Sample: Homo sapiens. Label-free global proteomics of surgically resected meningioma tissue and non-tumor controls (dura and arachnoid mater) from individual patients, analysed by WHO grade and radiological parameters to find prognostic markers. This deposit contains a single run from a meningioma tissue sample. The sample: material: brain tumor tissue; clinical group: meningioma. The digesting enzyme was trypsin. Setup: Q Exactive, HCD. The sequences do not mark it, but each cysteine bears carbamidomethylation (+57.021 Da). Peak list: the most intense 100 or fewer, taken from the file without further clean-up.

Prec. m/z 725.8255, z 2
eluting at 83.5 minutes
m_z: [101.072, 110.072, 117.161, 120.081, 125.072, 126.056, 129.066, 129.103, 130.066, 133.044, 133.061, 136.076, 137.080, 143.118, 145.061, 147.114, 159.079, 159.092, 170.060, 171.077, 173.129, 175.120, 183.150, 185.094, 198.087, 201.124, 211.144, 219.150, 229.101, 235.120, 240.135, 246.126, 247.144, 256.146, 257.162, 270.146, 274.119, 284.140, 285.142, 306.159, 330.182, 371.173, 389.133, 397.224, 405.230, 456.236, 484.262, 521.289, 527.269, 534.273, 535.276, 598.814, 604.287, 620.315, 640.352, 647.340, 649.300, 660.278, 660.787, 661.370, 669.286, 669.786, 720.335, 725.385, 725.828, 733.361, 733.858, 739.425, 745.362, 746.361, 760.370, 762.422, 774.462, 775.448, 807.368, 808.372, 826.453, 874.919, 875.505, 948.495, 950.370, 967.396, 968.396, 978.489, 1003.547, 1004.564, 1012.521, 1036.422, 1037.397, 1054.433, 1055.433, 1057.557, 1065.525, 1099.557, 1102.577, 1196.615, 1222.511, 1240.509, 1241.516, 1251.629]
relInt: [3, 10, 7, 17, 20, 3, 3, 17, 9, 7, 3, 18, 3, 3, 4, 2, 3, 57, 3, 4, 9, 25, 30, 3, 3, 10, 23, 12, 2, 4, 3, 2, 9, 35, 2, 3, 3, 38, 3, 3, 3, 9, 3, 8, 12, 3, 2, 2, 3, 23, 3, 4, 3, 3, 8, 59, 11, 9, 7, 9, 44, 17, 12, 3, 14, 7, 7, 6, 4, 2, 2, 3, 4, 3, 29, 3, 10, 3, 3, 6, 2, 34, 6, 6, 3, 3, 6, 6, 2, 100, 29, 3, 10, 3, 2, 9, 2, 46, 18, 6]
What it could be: {"LPWSCSADEVMR": "confident, 99%"}
Elemental formula: C61H95N17O20S2
Intensity explained: 62%
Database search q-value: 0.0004
From protein: Heterogeneous nuclear ribonucleoprotein H2 (HNRNPH2, P55795)
Species: Homo sapiens
Neutral mass: 1449.636 Da
Matched peaks:
y1	175.120
y2	306.159
y3	405.230
y4	534.273
y5	649.300
y6	720.335
y7	807.368
y8	967.396
y9	1054.433
y10	1240.509
y11^2	669.286
b2	211.144
b3	397.224
b4	484.262
y8-17	950.370
y9-18	1036.422
y9-17	1037.397
y10-18	1222.511
y11-18^2	660.278
a2	183.150
prec^2	725.828
int. WS-28	246.126
int. PW-28	256.146
int. WS	274.119
int. PW	284.140
int. PWS	371.173
C(cam) immonium	133.044
W immonium	159.092
int. PW isotope	285.142
y4 isotope	535.276
y11^2 isotope	669.786
y7 isotope	808.372
y8 isotope	968.396
y9 isotope	1055.433
y10 isotope	1241.516